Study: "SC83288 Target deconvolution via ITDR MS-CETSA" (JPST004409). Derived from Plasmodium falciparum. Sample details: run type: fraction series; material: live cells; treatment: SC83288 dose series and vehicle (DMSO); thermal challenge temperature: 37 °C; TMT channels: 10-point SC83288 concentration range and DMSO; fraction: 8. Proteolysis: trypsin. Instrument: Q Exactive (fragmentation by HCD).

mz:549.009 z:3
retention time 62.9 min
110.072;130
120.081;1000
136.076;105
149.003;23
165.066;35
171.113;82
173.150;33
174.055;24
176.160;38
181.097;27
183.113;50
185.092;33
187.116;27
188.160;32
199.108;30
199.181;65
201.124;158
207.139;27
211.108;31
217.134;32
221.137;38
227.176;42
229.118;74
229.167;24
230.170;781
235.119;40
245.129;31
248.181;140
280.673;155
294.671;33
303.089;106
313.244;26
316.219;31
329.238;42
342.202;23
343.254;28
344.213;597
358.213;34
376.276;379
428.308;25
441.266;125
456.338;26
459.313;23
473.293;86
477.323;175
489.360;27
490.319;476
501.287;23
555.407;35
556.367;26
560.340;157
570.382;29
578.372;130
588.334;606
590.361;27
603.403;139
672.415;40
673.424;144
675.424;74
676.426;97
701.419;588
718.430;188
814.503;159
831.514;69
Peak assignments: imm. F 120.08; internal LL-CO 199.18; internal ID-CO 201.12; internal PF-CO 217.13; internal LL 227.18; internal ID 229.12; intact tag 230.17; internal PF 245.13; a1 316.22; internal LID 342.20; b1 344.21; internal PFL 358.21; y1 376.28; b2 441.27; y2-NH3 473.29; y2 490.32; a3 560.34; b3 588.33; y3 603.40; a4 673.42; b4 701.42; y4 718.43; b5 814.50; y5 831.51
Best hit: [TMT6plex]-NPFLLIDINK[TMT6plex] - 0.99
Mods: a TMT 6/10/11-plex tag on the N-terminus and a TMT 6/10/11-plex tag on K10
Formula: C72[13C]8H131N15[15N]2O19
Monoisotopic mass: 1644.0016 Da
Share of listed intensity explained: 74%
Bonds covered: 9 of 9
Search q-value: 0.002
Measured neutral mass: 1644.005 Da